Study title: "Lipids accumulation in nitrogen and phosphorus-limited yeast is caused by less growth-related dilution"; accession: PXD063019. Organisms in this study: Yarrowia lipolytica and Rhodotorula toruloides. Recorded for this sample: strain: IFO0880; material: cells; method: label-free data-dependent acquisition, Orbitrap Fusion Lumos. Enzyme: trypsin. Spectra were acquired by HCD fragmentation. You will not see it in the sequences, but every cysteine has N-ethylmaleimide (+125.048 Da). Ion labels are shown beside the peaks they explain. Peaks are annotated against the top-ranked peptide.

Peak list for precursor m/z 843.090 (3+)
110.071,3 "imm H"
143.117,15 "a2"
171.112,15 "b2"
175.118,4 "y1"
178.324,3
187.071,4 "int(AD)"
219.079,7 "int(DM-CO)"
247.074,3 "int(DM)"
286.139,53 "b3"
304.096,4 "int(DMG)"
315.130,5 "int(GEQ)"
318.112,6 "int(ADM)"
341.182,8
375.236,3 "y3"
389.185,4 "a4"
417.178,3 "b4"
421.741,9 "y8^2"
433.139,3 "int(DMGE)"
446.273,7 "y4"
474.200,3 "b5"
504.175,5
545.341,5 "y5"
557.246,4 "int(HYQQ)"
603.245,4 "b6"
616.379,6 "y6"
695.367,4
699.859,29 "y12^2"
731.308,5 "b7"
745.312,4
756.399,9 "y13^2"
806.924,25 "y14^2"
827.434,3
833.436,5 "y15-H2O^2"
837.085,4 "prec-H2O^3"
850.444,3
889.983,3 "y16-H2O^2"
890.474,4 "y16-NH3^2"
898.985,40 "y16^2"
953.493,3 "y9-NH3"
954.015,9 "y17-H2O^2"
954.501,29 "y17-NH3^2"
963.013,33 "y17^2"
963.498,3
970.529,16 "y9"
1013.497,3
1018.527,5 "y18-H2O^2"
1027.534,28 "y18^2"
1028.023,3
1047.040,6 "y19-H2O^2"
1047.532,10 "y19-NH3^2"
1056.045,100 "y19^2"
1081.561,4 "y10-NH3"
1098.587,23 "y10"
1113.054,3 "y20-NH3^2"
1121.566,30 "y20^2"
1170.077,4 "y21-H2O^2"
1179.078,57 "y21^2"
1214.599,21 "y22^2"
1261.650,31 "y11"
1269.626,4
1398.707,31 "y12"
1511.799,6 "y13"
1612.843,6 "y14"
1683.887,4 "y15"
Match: VADMGEQLATIHYQQPEAVASIR
Est. probability: 99%
Mods: none | Chemical formula: C109H175N31O36S | Calculated monoisotopic mass: 2526.2537 Da | Matched intensity: 95% | Backbone bonds with an ion: 20 of 22 | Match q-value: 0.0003 | Protein: Dolichyl-diphosphooligosaccharide--protein glycosyltransferase subunit 1 (FGENESH: predicted gene_3.69, A0A0K3CAT3) | Position in protein: 219-241 | Protein's organism: Rhodotorula toruloides | Precursor neutral mass: 2526.248 Da